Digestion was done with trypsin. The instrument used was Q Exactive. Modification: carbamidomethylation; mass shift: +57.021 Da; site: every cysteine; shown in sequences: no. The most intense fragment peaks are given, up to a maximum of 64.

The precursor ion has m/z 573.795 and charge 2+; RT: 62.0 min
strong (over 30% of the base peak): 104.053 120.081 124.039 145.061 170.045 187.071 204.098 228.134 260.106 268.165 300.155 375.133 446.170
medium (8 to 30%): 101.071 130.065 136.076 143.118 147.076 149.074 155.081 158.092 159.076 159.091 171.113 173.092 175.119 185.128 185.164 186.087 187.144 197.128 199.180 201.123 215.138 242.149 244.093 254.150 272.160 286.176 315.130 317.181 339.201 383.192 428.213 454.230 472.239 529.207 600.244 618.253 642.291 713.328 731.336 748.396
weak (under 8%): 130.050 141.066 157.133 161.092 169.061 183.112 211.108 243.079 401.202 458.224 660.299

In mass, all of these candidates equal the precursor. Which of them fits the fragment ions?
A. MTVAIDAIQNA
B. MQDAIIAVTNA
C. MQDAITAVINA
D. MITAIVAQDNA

C, i.e. MQDAITAVINA. Matched b and y ions per candidate: 1 for A, 4 for B, 7 for C and 1 for D.

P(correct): 99%
Interpreted peaks: {"101.07": "imm Q", "104.05": "imm M", "186.09": "y2-H2O", "187.07": "y2-NH3", "204.10": "y2", "243.08": "b2-NH3", "254.15": "TAV-H2O internal", "260.11": "b2", "268.17": "AIT-H2O internal", "272.16": "TAV internal", "286.18": "AIT internal", "300.16": "y3-NH3", "315.13": "QDA internal", "317.18": "y3", "375.13": "b3", "401.20": "DAIT internal", "428.21": "QDAI internal", "446.17": "b4", "642.29": "b6-H2O", "660.30": "b6", "713.33": "b7-H2O", "731.34": "b7"}